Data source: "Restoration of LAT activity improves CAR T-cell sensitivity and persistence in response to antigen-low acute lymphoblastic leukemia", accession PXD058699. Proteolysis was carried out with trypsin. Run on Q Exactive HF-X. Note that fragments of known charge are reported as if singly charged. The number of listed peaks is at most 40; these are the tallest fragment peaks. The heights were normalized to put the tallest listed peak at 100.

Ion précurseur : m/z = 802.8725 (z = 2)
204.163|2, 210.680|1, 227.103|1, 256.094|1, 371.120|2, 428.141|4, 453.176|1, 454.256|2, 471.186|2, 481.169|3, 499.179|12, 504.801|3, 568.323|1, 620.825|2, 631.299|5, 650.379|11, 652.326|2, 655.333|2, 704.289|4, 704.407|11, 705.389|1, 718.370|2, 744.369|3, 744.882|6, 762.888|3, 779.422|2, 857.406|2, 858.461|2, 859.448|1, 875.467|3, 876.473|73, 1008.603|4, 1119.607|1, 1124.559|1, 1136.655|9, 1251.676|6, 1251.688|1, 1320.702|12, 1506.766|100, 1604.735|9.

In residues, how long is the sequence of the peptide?
The peptide is 15 residues long.

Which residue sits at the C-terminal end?
It is arginine (R).

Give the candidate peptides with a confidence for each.
ADS[Phospho]DGAK[Label:2H(4)]PEPVAMAR[Label:13C(6)]
Assignment confidence: 99%

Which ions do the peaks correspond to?
204.16 [internal AK[Label:2H(4)]], 227.10 [internal PE], 256.09 [b3-H3PO4], 371.12 [b4-H3PO4], 428.14 [b5-H3PO4], 454.26 [y4], 499.18 [b6-H3PO4], 504.80 [y9²⁺], 631.30 [b7-H3PO4], 650.38 [y6], 718.37 [y14-H3PO4²⁺], 779.42 [y7], 857.41 [b9-H3PO4], 858.46 [y8-H2O], 859.45 [y8-NH3], 876.47 [y8], 1008.60 [y9], 1124.56 [b12-H3PO4], 1136.66 [y11], 1251.68 [y12], 1320.70 [y13-H3PO4]

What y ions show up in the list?
y4, y6, y7, y8, y9, y11 and y12.